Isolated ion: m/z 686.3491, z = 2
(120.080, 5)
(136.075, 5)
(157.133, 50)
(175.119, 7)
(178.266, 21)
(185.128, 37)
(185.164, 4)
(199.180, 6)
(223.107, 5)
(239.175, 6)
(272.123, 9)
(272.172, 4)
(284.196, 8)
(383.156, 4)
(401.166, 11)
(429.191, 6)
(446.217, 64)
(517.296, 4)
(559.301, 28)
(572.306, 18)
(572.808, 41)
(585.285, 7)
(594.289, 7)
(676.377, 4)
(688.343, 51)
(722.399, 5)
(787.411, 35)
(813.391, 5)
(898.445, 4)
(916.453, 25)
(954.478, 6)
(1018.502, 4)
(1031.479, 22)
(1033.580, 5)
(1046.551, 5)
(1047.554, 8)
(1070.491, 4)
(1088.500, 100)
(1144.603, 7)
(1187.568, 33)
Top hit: ALVGDEVELPC[+71.0371]R (confidence 0.75)
Interpreted peaks: 1088.500 is y9; 446.217 is y3; 688.343 is y5; 157.133 is a2; 185.128 is b2; 787.411 is y6; 1187.568 is y10; 559.301 is y4; 916.453 is y7; 1031.479 is y8; 401.166 is int. VGDE; 272.123 is int. VGD; 284.196 is b3; 175.119 is y1; 585.285 is b6; 594.289 is y10(2+); 429.191 is y3-17; 813.391 is b8; 1070.491 is y9-18; 898.445 is y7-18

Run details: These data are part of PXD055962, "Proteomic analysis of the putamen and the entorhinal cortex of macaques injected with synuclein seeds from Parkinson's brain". Experimental condition: organism: Papio (baboon). Proteins were cut into peptides with trypsin. How were the spectra acquired? On Orbitrap Fusion Lumos, using HCD.